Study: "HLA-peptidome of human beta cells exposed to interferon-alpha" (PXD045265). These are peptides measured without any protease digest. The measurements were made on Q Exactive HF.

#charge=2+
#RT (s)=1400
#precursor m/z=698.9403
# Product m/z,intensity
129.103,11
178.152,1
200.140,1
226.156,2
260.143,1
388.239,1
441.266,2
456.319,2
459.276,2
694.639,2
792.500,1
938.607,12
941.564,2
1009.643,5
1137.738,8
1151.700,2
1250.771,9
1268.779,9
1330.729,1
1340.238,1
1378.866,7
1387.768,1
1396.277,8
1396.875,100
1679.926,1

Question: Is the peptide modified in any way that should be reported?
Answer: No, none to report.

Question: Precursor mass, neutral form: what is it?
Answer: 1395.866 Da, obtained as 2 × (m/z − 1.00728).

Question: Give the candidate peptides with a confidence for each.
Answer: KMKAPEKKPLVK [almost certain]

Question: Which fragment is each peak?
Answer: 129.103 y1-H2O | 260.143 b2 | 388.239 b3 | 441.266 b4-H2O | 456.319 y4 | 459.276 b4 | 938.607 y8 | 941.564 b8 | 1009.643 y9 | 1137.738 y10 | 1151.700 b10 | 1250.771 b11 | 1268.779 y11 | 1396.875 precursor

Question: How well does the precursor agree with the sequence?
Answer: Referenced to the computed m/z of 698.9391, the error is +1.8 ppm.

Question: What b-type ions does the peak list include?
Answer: b2, b3, b4, b8, b10 and b11.